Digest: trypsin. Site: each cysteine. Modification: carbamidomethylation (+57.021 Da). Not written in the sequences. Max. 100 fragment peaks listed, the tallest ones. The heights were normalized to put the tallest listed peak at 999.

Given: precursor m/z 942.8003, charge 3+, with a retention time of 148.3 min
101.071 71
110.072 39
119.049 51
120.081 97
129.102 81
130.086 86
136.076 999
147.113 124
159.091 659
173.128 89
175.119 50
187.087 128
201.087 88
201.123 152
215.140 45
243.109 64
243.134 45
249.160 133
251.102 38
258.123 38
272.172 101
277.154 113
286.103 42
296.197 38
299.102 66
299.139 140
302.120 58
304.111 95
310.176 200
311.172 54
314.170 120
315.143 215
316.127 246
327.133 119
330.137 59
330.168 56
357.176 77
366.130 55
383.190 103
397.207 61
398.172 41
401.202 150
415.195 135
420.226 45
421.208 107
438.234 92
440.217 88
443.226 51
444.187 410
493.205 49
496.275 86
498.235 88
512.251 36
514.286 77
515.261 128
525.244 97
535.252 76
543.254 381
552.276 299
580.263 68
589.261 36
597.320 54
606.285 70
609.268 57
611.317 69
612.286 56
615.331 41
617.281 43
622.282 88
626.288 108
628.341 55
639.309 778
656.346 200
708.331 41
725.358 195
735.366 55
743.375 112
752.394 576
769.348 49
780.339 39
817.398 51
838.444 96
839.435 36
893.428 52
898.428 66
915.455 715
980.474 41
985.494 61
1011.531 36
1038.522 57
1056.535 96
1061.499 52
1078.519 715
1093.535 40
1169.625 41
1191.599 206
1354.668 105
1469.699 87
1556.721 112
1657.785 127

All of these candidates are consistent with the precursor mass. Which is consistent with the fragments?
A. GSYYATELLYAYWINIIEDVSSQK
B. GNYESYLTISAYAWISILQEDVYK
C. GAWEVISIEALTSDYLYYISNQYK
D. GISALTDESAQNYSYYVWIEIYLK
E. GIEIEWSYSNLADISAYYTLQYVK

C - GAWEVISIEALTSDYLYYISNQYK. Matched b and y ions: 1 for A, 2 for B, 21 for C, 1 for D and 1 for E.

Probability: 99%
Peak labels:
147.113,y1
310.176,y2
438.234,y3
552.276,y4
639.309,y5
752.394,y6
915.455,y7
1078.519,y8
1191.599,y9
1354.668,y10
1469.699,y11
1556.721,y12
1657.785,y13
315.143,b3
444.187,b4
543.254,b5
656.346,b6
743.375,b7
985.494,b9
1056.535,b10
1169.625,b11
129.102,y1-H2O
130.086,y1-NH3
420.226,y3-H2O
421.208,y3-NH3
535.252,y4-NH3
622.282,y5-NH3
735.366,y6-NH3
898.428,y7-NH3
1061.499,y8-NH3
525.244,b5-H2O
725.358,b7-H2O
838.444,b8-H2O
1038.522,b10-H2O
101.071,a2
515.261,a5
628.341,a6
173.128,IS-CO internal
201.087,EA internal
201.123,IS internal
215.140,LT internal
243.109,NQ internal
243.134,IE internal
249.160,YL-CO internal
258.123,AW internal
277.154,YL internal
286.103,TSD-H2O internal
299.139,YY-CO internal
304.111,TSD internal
314.170,IEA internal
316.127,WE internal
327.133,YY internal
330.168,SIE internal
366.130,SDY internal
401.202,SIEA internal
415.195,WEV internal
440.217,YLY internal
443.226,ISNQ internal
493.205,SNQY internal
136.076,immonium Y
159.091,immonium W